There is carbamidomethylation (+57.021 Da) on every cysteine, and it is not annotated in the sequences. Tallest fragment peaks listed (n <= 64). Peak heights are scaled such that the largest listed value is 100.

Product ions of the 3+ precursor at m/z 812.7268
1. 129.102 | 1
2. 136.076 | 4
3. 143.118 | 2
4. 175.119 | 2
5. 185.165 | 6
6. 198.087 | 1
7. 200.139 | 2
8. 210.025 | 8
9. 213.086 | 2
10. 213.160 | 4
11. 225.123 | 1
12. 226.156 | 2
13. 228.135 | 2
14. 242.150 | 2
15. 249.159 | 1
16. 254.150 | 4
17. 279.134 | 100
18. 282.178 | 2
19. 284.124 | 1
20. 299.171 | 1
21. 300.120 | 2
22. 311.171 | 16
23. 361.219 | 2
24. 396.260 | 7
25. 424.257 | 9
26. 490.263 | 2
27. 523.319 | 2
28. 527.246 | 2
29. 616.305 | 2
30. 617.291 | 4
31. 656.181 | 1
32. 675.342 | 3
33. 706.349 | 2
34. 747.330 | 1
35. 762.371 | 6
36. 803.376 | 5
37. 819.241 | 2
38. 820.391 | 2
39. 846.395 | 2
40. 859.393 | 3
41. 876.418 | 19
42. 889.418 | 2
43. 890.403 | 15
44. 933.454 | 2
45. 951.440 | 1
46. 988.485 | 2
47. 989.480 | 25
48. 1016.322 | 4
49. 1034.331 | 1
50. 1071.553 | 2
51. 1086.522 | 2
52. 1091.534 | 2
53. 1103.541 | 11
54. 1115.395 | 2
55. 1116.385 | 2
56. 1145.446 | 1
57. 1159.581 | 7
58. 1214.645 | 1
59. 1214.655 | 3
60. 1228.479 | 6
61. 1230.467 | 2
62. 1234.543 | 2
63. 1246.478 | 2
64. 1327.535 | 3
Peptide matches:
#1 ATN[Deamidated]GSLGYVSPDAVNINSNAEVSR, 0.80
Observed mass: 2435.159 Da
Labelled peaks:
1. 129.102 | 1 "n/a"
2. 136.076 | 4 "immonium Y"
3. 143.118 | 2 "n/a"
4. 175.119 | 2 "y1"
5. 185.165 | 6 "n/a"
6. 198.087 | 1 "n/a"
7. 200.139 | 2 "n/a"
8. 210.025 | 8 "n/a"
9. 213.086 | 2 "n/a"
10. 213.160 | 4 "n/a"
11. 225.123 | 1 "n/a"
12. 226.156 | 2 "n/a"
13. 228.135 | 2 "n/a"
14. 242.150 | 2 "n/a"
15. 249.159 | 1 "n/a"
16. 254.150 | 4 "n/a"
17. 279.134 | 100 "n/a"
18. 282.178 | 2 "n/a"
19. 284.124 | 1 "n/a"
20. 299.171 | 1 "n/a"
21. 300.120 | 2 "n/a"
22. 311.171 | 16 "n/a"
23. 361.219 | 2 "y3"
24. 396.260 | 7 "n/a"
25. 424.257 | 9 "n/a"
26. 490.263 | 2 "y4"
27. 523.319 | 2 "n/a"
28. 527.246 | 2 "b6-H2O"
29. 616.305 | 2 "n/a"
30. 617.291 | 4 "n/a"
31. 656.181 | 1 "n/a"
32. 675.342 | 3 "y6"
33. 706.349 | 2 "n/a"
34. 747.330 | 1 "b8-H2O"
35. 762.371 | 6 "y7"
36. 803.376 | 5 "n/a"
37. 819.241 | 2 "n/a"
38. 820.391 | 2 "n/a"
39. 846.395 | 2 "b9-H2O"
40. 859.393 | 3 "y8-NH3"
41. 876.418 | 19 "y8"
42. 889.418 | 2 "n/a"
43. 890.403 | 15 "n/a"
44. 933.454 | 2 "n/a"
45. 951.440 | 1 "b10"
46. 988.485 | 2 "n/a"
47. 989.480 | 25 "n/a"
48. 1016.322 | 4 "n/a"
49. 1034.331 | 1 "n/a"
50. 1071.553 | 2 "n/a"
51. 1086.522 | 2 "y10-NH3"
52. 1091.534 | 2 "n/a"
53. 1103.541 | 11 "y10"
54. 1115.395 | 2 "n/a"
55. 1116.385 | 2 "n/a"
56. 1145.446 | 1 "n/a"
57. 1159.581 | 7 "n/a"
58. 1214.645 | 1 "n/a"
59. 1214.655 | 3 "n/a"
60. 1228.479 | 6 "n/a"
61. 1230.467 | 2 "n/a"
62. 1234.543 | 2 "n/a"
63. 1246.478 | 2 "n/a"
64. 1327.535 | 3 "n/a"

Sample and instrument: The proteins underwent trypsin digestion. Multiply charged fragments may be listed at their singly charged m/z, since the data were charge-deconvoluted.